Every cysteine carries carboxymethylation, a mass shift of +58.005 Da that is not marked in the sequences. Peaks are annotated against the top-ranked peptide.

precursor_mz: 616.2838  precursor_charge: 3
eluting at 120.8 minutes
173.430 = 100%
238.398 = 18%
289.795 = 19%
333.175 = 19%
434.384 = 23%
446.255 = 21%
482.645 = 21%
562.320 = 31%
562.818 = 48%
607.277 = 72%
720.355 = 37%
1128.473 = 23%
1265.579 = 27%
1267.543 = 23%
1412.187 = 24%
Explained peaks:
- 333.175: y3
- 446.255: y4
- 607.277: y5
- 720.355: y6
- 1265.579: y11
Matches:
1. CGILHPGEDFLCLEGK, 0.75
2. CGIIHPGEDFLCLEGK, 0.15

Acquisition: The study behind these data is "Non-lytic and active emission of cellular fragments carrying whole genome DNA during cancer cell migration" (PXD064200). Species of origin: Mus musculus. Proteins were subjected to digestion with trypsin. Acquisition was done on Orbitrap Fusion.